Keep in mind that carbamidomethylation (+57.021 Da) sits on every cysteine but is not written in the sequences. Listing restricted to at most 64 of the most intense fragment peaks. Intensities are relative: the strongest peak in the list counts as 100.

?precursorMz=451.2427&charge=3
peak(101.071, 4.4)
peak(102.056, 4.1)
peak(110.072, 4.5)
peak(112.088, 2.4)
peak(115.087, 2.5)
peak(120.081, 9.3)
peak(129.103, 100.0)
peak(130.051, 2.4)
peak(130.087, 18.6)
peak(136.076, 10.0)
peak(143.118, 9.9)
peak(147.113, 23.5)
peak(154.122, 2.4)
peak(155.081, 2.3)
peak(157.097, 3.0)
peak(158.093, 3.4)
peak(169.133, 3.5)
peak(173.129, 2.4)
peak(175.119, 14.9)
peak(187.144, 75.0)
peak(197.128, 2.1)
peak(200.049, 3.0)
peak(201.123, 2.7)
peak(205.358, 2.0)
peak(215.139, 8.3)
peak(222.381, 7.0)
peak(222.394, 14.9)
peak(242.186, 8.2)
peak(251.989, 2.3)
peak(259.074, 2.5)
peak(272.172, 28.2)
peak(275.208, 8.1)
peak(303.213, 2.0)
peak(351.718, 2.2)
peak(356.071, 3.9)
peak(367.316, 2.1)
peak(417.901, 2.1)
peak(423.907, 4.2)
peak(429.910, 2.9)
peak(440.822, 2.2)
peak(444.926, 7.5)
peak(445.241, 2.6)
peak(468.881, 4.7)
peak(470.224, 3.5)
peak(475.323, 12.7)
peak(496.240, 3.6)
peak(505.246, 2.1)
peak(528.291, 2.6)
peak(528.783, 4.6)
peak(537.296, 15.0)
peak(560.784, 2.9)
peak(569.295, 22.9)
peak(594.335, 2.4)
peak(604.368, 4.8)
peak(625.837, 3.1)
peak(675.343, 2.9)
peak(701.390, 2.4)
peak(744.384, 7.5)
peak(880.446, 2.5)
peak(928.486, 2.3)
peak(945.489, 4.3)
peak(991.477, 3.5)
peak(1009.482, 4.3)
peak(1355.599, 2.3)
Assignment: TLKEEM(ox)ESLKK
Conf.: 0.99
PTMs: oxidation on M6
Theoretical neutral mass: 1350.7065 Da
Precursor error: -0.1 ppm
Intensity explained: 61%
Source protein: CTTNBP2 N-terminal-like protein (CTTNBP2NL, Q9P2B4)
Protein's organism: Homo sapiens
Order not fixed by the main ion series: E5-M6, S8-L9
Ion assignments:
y_1 +K	147.113
y_2 +K	275.208
y_4 +SL	475.323
y_5 +E	604.368
y_7 +EM(ox)	880.446
y_8 +E	1009.482
y_8^2	505.246
y_9^2 +K	569.295
y_10^2 +L	625.837
b_2 +TL	215.139
y_1-18	129.103
y_1-17	130.087
y_8-64	945.489
y_8-18	991.477
y_8-18^2	496.240
y_9-64^2	537.296
y_9-17^2	560.784
b_2-18	197.128
a_2	187.144
precursor-64^3	429.910
precursor-18^3	445.241
E immonium	102.056

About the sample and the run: The sample comes from Homo sapiens. Experimental condition: material: bladder tissue; method: LC-MS/MS, Q Exactive HF. Protease: trypsin. The experiment used HCD for fragmentation.